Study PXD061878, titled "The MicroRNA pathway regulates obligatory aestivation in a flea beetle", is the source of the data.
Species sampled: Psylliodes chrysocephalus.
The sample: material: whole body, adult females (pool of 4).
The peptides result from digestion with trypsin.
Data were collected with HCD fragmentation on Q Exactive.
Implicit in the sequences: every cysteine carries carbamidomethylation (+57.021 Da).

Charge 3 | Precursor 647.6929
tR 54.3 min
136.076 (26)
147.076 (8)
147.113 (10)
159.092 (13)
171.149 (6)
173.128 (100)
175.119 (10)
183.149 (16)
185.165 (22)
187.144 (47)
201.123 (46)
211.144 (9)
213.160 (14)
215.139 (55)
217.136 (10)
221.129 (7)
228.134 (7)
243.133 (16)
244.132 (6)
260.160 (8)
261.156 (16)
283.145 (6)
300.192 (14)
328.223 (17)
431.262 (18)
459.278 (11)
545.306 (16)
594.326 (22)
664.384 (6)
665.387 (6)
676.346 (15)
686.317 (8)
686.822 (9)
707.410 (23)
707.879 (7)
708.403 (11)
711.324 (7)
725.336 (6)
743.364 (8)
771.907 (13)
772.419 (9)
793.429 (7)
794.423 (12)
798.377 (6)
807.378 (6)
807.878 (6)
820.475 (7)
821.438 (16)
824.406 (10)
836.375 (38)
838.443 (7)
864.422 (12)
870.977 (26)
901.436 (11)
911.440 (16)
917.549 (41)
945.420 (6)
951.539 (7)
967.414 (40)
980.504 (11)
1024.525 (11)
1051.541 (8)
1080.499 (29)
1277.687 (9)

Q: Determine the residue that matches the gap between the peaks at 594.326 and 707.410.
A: The distance between the peaks is 113.084, which fits the residue mass of leucine or isoleucine (L/I), 113.084.

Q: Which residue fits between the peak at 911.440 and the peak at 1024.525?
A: Peak-to-peak difference 113.085; matches leucine or isoleucine (L/I), residue mass 113.084.

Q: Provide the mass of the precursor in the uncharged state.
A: Neutral mass = 3 × (m/z − 1.00728) = 1940.057 Da.

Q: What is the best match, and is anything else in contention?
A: SIVVAGHSCIPILYGLNK, 99%

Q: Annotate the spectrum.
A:
136.076 → immonium Y
147.113 → y1
173.128 → a2
183.149 → internal IP-CO
185.165 → internal IV-CO
201.123 → b2
211.144 → internal IP
213.160 → internal IV
228.134 → internal LN
244.132 → y2-NH3
261.156 → y2
300.192 → b3
431.262 → y4
459.278 → y8^2
594.326 → y5
664.384 → b7
707.410 → y6
707.879 → y12^2
771.907 → y14^2
821.438 → y15^2
870.977 → y16^2
911.440 → b9
917.549 → y8
1024.525 → b10
1277.687 → y11